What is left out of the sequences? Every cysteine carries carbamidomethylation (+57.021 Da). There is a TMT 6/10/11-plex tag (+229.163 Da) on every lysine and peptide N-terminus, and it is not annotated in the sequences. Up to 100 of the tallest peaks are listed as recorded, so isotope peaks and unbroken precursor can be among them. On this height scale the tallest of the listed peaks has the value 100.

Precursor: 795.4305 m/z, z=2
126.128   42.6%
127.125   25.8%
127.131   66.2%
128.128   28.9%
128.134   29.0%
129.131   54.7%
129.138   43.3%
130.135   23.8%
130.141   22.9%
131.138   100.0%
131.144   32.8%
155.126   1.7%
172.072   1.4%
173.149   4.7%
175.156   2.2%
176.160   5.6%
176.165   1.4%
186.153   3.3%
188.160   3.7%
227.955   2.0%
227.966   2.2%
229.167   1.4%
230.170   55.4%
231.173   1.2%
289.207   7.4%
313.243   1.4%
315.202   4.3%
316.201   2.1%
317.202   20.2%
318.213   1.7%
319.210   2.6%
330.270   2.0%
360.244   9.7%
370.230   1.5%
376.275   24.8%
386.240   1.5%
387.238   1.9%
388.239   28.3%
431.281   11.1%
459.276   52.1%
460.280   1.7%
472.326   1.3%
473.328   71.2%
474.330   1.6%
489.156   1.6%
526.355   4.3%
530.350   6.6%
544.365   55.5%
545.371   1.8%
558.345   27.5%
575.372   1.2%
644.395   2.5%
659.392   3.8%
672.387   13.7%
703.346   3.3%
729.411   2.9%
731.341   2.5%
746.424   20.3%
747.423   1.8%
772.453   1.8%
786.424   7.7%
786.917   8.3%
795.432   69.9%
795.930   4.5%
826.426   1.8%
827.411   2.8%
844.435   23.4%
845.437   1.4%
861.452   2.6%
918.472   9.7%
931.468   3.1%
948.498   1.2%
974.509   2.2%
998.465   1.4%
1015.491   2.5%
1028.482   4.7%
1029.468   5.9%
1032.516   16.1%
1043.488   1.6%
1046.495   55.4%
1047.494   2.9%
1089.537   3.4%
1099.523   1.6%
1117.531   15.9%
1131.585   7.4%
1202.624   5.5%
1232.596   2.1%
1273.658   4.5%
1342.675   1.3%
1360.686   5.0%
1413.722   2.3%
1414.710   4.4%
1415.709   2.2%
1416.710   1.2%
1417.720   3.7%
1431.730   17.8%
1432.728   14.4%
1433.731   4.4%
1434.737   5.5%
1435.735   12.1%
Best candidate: SAAVNGDSDAPK
How sure: secure
Modifications: only the fixed ones
Calculated mass: 1588.8462 Da
Mass error: +0.1 ppm
Explained intensity: 89%
Cleavages seen: 11 of 11
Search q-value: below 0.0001
From protein: non-specific serine/threonine protein kinase (sti, M9PI41)
Protein positions: 1331-1342
Precursor neutral mass: 1588.846 Da
Order taken from the database: none
Annotated peaks: 376.28 = y1 | 473.33 = y2 | 544.37 = y3 | 659.39 = y4 | 746.42 = y5 | 861.45 = y6 | 918.47 = y7 | 1032.52 = y8 | 1131.59 = y9 | 1202.62 = y10 | 1273.66 = y11 | 317.20 = b1 | 388.24 = b2 | 459.28 = b3 | 558.35 = b4 | 672.39 = b5 | 729.41 = b6 | 844.44 = b7 | 931.47 = b8 | 1046.50 = b9 | 1117.53 = b10 | 526.36 = y3-H2O | 1015.49 = y8-NH3 | 370.23 = b2-H2O | 826.43 = b7-H2O | 827.41 = b7-NH3 | 1028.48 = b9-H2O | 1029.47 = b9-NH3 | 1099.52 = b10-H2O | 289.21 = a1 | 360.24 = a2 | 431.28 = a3 | 530.35 = a4 | 644.40 = a5 | 1089.54 = a10 | 786.42 = p-H2O^2 | 786.92 = p-NH3^2 | 795.43 = p^2 | 172.07 = int NG | 230.17 = cleaved tag | 126.13 = reporter ion | 127.13 = reporter ion | 127.13 = reporter ion | 128.13 = reporter ion | 128.13 = reporter ion | 129.13 = reporter ion | 129.14 = reporter ion | 130.14 = reporter ion | 130.14 = reporter ion | 131.14 = reporter ion | 131.14 = reporter ion | 231.17 = cleaved tag iso1 | 460.28 = b3 iso1 | 474.33 = y2 iso1 | 545.37 = y3 iso1 | 747.42 = y5 iso1 | 795.93 = p^2 iso1 | 845.44 = b7 iso1 | 1047.49 = b9 iso1

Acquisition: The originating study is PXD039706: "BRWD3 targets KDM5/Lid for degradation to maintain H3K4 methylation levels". Biological source: Drosophila melanogaster. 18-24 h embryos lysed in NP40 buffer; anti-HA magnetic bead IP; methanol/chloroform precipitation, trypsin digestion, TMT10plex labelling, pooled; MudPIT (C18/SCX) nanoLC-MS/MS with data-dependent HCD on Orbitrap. Recorded for this sample: material: embryos; time: 18-24 h after egg laying; extract: anti-HA immunoprecipitation; mixed conditions: BRWD3-HA IP and Oregon-R control IP, 3 replicates each. The proteins were cleaved with trypsin. Instrument: Orbitrap Fusion; fragmentation: HCD.